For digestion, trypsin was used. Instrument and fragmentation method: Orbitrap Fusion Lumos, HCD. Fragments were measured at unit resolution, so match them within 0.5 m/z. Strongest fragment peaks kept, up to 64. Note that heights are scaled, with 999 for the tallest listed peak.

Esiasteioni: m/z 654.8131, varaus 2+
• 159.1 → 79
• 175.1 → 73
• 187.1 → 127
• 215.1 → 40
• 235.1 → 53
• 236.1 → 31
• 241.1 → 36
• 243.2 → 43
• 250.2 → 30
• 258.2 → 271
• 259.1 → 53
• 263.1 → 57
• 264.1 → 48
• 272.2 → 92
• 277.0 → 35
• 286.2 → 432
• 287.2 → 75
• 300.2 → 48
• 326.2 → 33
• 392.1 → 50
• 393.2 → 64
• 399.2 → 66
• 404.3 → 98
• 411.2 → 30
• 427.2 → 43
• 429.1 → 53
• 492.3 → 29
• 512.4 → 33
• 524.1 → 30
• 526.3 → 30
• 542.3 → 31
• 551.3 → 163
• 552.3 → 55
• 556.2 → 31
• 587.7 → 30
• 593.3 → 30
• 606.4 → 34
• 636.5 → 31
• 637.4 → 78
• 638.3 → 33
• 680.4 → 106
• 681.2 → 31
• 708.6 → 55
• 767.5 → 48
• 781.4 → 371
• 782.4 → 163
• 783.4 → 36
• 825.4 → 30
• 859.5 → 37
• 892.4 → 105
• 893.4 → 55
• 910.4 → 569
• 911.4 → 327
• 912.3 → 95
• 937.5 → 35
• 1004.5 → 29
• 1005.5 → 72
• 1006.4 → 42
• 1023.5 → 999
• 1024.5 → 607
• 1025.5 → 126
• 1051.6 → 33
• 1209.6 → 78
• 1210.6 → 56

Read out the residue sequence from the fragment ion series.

With m/z 654.8131 and charge 2+, the precursor has a neutral mass of 1307.612 Da.

y ions in order from the C-terminus, measured from water plus a proton (19.018):
y1 175.1: +156.1 = R
y? 404.3: +229.2 = possibly D + N, or K/Q + T (order not shown)
y? 551.3: +147.0 = F
y? 680.4: +129.1 = E
y? 781.4: +101.0 = T
y? 910.4: +129.0 = E
y? 1023.5: +113.1 = L/I
y? 1209.6: +186.1 = W
Gap from the last y ion to MH+: 99.0 = V

b ions, from the N-terminus, starting at a proton (1.007):
b2 286.2: +285.2 = possibly E + R, or V + W (order not shown)
b3 399.2: +113.0 = L/I

Sequence with mass gaps: VWLETEF{229.2}R. Leu and Ile weigh the same, so both are written L.

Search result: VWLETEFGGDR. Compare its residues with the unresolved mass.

GGD weighs 229.070, for the gap of 229.2.
Whole peptide: calculated 1307.615 Da, measured 1307.612.

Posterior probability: 0.99
Identified fragments: 159.1 -> immonium W | 175.1 -> y1 | 258.2 -> a2 | 272.2 -> y2-18 | 286.2 -> b2 | 399.2 -> b3 | 404.3 -> y4 | 512.4 -> y9^2 | 551.3 -> y5 | 552.3 -> y5 M+1 | 680.4 -> y6 | 681.2 -> y6 M+1 | 781.4 -> y7 | 782.4 -> y7 M+1 | 892.4 -> y8-18 | 910.4 -> y8 | 911.4 -> y8 M+1 | 1005.5 -> y9-18 | 1023.5 -> y9 | 1024.5 -> y9 M+1 | 1209.6 -> y10 | 1210.6 -> y10 M+1